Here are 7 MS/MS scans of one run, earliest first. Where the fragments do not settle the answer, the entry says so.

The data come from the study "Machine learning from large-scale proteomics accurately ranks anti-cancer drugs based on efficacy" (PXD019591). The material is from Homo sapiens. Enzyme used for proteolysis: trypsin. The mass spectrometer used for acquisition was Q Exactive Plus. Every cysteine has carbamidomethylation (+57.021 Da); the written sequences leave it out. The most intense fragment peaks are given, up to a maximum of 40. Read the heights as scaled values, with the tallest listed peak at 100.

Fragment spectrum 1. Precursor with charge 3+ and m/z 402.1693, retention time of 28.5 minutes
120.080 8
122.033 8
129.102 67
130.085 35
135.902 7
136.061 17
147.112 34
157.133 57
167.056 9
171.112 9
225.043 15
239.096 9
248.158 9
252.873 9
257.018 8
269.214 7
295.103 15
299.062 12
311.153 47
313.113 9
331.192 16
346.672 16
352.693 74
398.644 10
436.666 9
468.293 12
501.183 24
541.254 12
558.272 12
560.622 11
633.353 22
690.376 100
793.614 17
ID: none found

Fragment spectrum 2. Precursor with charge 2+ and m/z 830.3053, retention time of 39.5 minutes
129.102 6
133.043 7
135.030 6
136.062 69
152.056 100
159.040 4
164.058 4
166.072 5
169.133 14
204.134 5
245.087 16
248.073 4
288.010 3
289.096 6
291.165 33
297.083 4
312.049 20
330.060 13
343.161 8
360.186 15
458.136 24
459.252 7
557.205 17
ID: unassigned

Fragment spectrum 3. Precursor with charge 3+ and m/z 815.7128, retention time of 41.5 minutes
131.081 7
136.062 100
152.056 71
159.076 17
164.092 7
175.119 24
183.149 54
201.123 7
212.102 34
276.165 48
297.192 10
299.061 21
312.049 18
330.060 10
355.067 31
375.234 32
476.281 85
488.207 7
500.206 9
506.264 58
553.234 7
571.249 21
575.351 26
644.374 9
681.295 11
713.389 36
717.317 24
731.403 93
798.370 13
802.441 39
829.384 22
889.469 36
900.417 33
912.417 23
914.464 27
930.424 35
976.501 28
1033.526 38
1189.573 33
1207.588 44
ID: ASASGSGAQVGGPISSGSSASS[Phospho]VTVTR - probable, 90% or ASASGSGAQVGGPISSGSSAS[Phospho]SVTVTR - unlikely, 10%
Marked peaks, assuming the first:
- a2, 131.08
- b2, 159.08
- y1, 175.12
- internal-IS, 201.12
- b3-H2O, 212.10
- y2, 276.17
- y3, 375.23
- y4, 476.28
- b7-H2O, 500.21
- b8-H2O, 571.25
- y5, 575.35
- y6-H3PO4, 644.37
- b9, 717.32
- y7-H3PO4, 731.40
- b10-H2O, 798.37
- y8-H3PO4, 802.44
- y7, 829.38
- y9-H3PO4, 889.47
- y8, 900.42
- b12-H2O, 912.42
- b12, 930.42
- y10-H3PO4, 976.50
- y11-H3PO4, 1033.53
- y13-H3PO4, 1207.59

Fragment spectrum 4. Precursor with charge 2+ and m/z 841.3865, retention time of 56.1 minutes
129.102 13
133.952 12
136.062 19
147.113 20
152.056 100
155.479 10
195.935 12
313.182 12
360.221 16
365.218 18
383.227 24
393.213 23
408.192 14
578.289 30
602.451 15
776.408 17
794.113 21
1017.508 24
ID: [Gln->pyro-Glu]-QISVSS[Phospho]PGSSTDINVK - possible, 60% or [Gln->pyro-Glu]-QIS[Phospho]VSSPGSSTDINVK - unlikely, 15% or [Gln->pyro-Glu]-QISVS[Phospho]SPGSSTDINVK - unlikely, 10%
Marked peaks, assuming the first:
- y1-H2O, 129.10
- y1, 147.11
- y3, 360.22
- b4-H2O, 393.21
- y7, 776.41
- y10, 1017.51

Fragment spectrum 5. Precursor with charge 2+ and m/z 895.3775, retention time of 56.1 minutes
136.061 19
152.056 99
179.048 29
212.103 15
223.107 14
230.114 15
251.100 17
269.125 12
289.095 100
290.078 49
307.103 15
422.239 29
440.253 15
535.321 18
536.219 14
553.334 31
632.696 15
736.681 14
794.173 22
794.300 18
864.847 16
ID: no reliable match

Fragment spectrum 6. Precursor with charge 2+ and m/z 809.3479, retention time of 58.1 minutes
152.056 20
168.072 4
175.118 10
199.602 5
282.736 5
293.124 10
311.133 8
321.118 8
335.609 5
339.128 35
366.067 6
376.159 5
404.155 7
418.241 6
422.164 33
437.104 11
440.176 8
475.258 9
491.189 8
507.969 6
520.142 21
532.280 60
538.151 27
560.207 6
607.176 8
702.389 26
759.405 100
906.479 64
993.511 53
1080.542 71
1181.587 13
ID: [Gln->pyro-Glu]-QS[Phospho]SATSSFGGLGGGSVR - possible, 50% or [Gln->pyro-Glu]-QSS[Phospho]ATSSFGGLGGGSVR - possible, 45%
Marked peaks, assuming the first:
- y1, 175.12
- b4-H3PO4, 339.13
- b3, 366.07
- y4, 418.24
- b4, 437.10
- b5-H3PO4, 440.18
- y5, 475.26
- b5-H2O, 520.14
- y6, 532.28
- b5, 538.15
- b6-H2O, 607.18
- y8, 702.39
- y9, 759.41
- y10, 906.48
- y11, 993.51
- y12, 1080.54
- y13, 1181.59

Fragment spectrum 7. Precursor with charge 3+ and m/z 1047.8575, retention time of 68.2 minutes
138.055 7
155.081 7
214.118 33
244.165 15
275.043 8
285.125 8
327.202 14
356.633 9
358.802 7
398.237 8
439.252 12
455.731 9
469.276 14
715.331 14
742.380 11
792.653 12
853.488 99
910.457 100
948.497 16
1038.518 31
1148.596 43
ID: unknown